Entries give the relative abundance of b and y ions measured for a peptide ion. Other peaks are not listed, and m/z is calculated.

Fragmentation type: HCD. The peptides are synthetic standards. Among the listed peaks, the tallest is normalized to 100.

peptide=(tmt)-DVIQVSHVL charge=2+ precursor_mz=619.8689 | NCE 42
- 132.102;1 = y1
- 228.134;1 = y4^2
- 231.170;4 = y2
- 345.197;27 = b1
- 368.229;6 = y3
- 444.266;64 = b2
- 455.261;2 = y4
- 504.787;5 = b7^2
- 554.330;1 = y5
- 557.350;81 = b3
- 685.408;100 = b4
- 784.477;39 = b5
- 871.509;43 = b6

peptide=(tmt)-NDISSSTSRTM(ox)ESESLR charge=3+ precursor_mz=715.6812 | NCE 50
- 175.119;91 = y1
- 288.203;11 = y2
- 344.213;14 = b1
- 375.235;22 = y3
- 459.240;100 = b2
- 504.278;6 = y4
- 572.324;29 = b3
- 591.310;19 = y5
- 659.356;21 = b4
- 720.352;5 = y6
- 746.388;10 = b5
- 833.420;6 = b6
- 934.468;3 = b7

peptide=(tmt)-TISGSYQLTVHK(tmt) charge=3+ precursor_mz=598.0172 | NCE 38
- 257.171;61 = y2^2
- 306.705;9 = y3^2
- 331.218;8 = b1
- 357.229;4 = y4^2
- 376.276;84 = y1
- 413.771;4 = y5^2
- 444.302;11 = b2
- 477.800;2 = y6^2
- 513.335;100 = y2
- 531.334;10 = b3
- 588.355;17 = b4
- 612.403;32 = y3
- 675.387;71 = b5
- 713.451;32 = y4
- 826.535;10 = y5
- 838.451;37 = b6
- 966.509;39 = b7
- 1079.593;5 = b8
- 1180.641;4 = b9
- 1279.710;2 = b10

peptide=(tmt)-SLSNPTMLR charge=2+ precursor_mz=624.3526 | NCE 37
- 175.119;82 = y1
- 288.203;9 = y2
- 317.202;34 = b1
- 419.243;5 = y3
- 430.286;19 = b2
- 517.318;25 = b3
- 520.291;3 = y4
- 617.344;28 = y5
- 631.361;100 = b4
- 728.414;6 = b5
- 731.387;11 = y6
- 818.419;23 = y7
- 829.462;35 = b6
- 931.503;19 = y8
- 960.502;21 = b7
- 1073.586;18 = b8

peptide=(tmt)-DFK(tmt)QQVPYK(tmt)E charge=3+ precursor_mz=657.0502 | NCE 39
- 345.197;50 = b1
- 383.221;7 = y4^2
- 425.265;17 = b3^2
- 489.295;44 = b4^2
- 492.266;11 = b2
- 505.318;33 = y2
- 553.324;100 = b5^2
- 602.858;20 = b6^2
- 668.382;17 = y3
- 732.916;2 = b8^2
- 739.443;3 = y8^2
- 765.434;83 = y4
- 812.977;5 = y9^2
- 849.523;4 = b3
- 864.503;9 = y5
- 977.582;6 = b4
- 992.561;2 = y6
- 1105.641;10 = b5
- 1120.620;2 = y7
- 1204.709;4 = b6

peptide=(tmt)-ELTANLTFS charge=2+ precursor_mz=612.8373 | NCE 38
- 253.118;19 = y2
- 359.213;14 = b1
- 472.297;14 = b2
- 573.345;39 = b3
- 644.382;52 = b4
- 758.425;100 = b5
- 871.509;24 = b6
- 972.556;6 = b7

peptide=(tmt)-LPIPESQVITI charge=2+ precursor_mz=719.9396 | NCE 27
- 132.102;2 = y1
- 233.150;43 = y2
- 343.254;7 = b1
- 346.234;11 = y3
- 445.302;2 = y4
- 553.391;100 = b3
- 779.486;19 = b5
- 866.518;6 = b6
- 886.488;5 = y8
- 994.577;45 = b7
- 1093.646;46 = b8
- 1206.729;24 = b9

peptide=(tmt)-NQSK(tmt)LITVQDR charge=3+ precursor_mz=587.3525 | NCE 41
- 175.119;100 = y1
- 290.146;6 = y2
- 344.213;19 = b1
- 418.204;7 = y3
- 458.784;37 = b4^2
- 472.272;12 = b2
- 515.326;40 = b5^2
- 517.273;6 = y4
- 559.304;7 = b3
- 571.869;28 = b6^2
- 618.321;17 = y5
- 622.392;30 = b7^2
- 644.893;6 = y9^2
- 671.927;6 = b8^2
- 708.922;7 = y10^2
- 731.405;12 = y6
- 735.956;3 = b9^2
- 793.469;20 = b10^2
- 844.489;11 = y7
- 1029.646;1 = b5

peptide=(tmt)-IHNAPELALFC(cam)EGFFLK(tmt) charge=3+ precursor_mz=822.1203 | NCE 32
- 297.682;2 = b3^2
- 333.200;7 = b4^2
- 343.254;3 = b1
- 376.276;35 = y1
- 381.727;2 = b5^2
- 446.248;28 = b6^2
- 480.313;3 = b2
- 489.360;29 = y2
- 502.790;50 = b7^2
- 538.309;100 = b8^2
- 565.299;1 = y7^2
- 594.356;7 = b3
- 594.851;31 = b9^2
- 636.428;35 = y3
- 665.393;27 = b4
- 668.385;7 = b10^2
- 748.400;4 = b11^2
- 783.497;14 = y4
- 812.921;4 = b12^2
- 840.518;26 = y5
- 841.432;7 = b13^2
- 891.489;9 = b6
- 914.966;2 = b14^2
- 969.561;17 = y6
- 1004.573;7 = b7
- 1075.610;15 = b8
- 1129.591;20 = y7
- 1188.694;14 = b9
- 1276.660;14 = y8
- 1335.762;8 = b10
- 1389.744;4 = y9
- 1460.781;1 = y10

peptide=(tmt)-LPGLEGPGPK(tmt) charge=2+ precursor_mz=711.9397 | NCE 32
- 342.716;2 = y5^2
- 343.254;91 = b1
- 376.276;2 = y1
- 440.307;2 = b2
- 473.328;14 = y2
- 497.328;4 = b3
- 530.350;4 = y3
- 540.816;48 = y9^2
- 610.413;8 = b4
- 627.403;26 = y4
- 684.424;45 = y5
- 739.455;18 = b5
- 796.477;8 = b6
- 813.467;13 = y6
- 926.551;5 = y7
- 950.551;5 = b8
- 983.572;6 = y8
- 1080.625;100 = y9

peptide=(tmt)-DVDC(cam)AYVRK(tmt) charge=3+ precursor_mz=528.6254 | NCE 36
- 266.692;2 = y2^2
- 316.226;3 = y3^2
- 345.197;17 = b1
- 376.276;31 = y1
- 397.758;3 = y4^2
- 433.276;4 = y5^2
- 444.266;8 = b2
- 513.292;100 = y6^2
- 532.377;2 = y2
- 559.292;65 = b3
- 570.805;7 = y7^2
- 604.800;8 = b8^2
- 620.339;34 = y8^2
- 631.445;1 = y3
- 719.323;19 = b4
- 790.360;36 = b5
- 794.509;1 = y4
- 865.546;1 = y5
- 953.424;15 = b6
- 1025.576;1 = y6
- 1052.492;3 = b7
- 1140.603;1 = y7

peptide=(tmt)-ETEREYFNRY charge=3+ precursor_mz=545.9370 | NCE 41
- 182.081;15 = y1
- 338.182;11 = y2
- 359.213;50 = b1
- 373.206;24 = b4^2
- 437.727;29 = b5^2
- 452.225;21 = y3
- 460.260;49 = b2
- 519.259;32 = b6^2
- 524.254;7 = y7^2
- 589.303;51 = b3
- 592.793;21 = b7^2
- 599.294;100 = y4
- 639.299;16 = y9^2
- 649.814;51 = b8^2
- 762.357;48 = y5
- 891.400;31 = y6

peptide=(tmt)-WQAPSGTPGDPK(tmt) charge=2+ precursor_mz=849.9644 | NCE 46
- 376.276;23 = y1
- 416.250;47 = b1
- 473.328;100 = y2
- 544.308;50 = b2
- 588.355;2 = y3
- 615.345;12 = b3
- 742.430;4 = y5
- 799.430;1 = b5
- 856.451;2 = b6

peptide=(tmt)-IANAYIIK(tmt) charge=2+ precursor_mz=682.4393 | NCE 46
- 343.254;80 = b1
- 376.276;73 = y1
- 414.291;51 = b2
- 489.360;45 = y2
- 528.334;100 = b3
- 599.371;86 = b4
- 602.444;18 = y3
- 762.435;53 = b5
- 765.507;9 = y4
- 836.544;3 = y5
- 875.519;9 = b6
- 950.587;2 = y6
- 988.603;2 = b7
- 1021.624;3 = y7